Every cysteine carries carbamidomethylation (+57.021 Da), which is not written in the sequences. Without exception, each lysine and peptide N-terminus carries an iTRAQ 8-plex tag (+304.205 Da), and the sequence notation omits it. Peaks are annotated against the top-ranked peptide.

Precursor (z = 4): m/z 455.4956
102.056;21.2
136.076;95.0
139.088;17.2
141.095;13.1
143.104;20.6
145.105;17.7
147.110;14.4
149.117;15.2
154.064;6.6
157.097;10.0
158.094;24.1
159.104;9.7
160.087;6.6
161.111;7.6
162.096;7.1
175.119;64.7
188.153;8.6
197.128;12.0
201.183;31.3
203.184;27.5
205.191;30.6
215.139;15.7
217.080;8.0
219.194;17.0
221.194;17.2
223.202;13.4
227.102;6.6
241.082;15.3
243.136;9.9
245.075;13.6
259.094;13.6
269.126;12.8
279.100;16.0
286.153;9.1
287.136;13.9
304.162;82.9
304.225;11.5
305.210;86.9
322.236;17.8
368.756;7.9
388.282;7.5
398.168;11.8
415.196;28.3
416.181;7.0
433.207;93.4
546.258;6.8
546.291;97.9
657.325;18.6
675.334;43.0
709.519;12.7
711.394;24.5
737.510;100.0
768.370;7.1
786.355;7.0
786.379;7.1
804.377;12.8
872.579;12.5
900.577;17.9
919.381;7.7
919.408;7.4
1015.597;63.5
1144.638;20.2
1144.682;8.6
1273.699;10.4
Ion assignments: 175.12 y1; 304.16 y2; 433.21 y3; 546.29 y4; 675.33 y5; 804.38 y6; 919.41 y7; 737.51 b1; 900.58 b2; 1015.60 b3; 1144.64 b4; 1273.70 b5; 158.09 y1-NH3; 286.15 y2-H2O; 287.14 y2-NH3; 415.20 y3-H2O; 416.18 y3-NH3; 657.33 y5-H2O; 786.36 y6-H2O; 709.52 a1; 872.58 a2; 215.14 int EL-CO; 241.08 int EE-H2O; 243.14 int EL; 259.09 int EE; 279.10 int YD; 102.06 E immonium; 136.08 Y immonium
Hits:
  KYDEELEER (prob. 99%)
Formula: C65[13C]14H127N19[15N]2O27
Theoretical neutral mass: 1817.9621 Da
Error: -4.8 ppm
Share of listed intensity explained: 63%
Cleavages seen: 8 of 8
Protein match: Transgelin (TAGLN, A0ABI8ADB1)
Residues: 50-58
Protein's organism: Felis catus
Residues the ladder does not order: none

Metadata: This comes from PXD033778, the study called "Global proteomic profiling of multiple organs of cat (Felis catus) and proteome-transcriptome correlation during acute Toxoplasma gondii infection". Sample source (organism): Felis catus. Sample details: time: 7 days post-infection. Protease used: trypsin. Acquisition was done on TripleTOF 5600.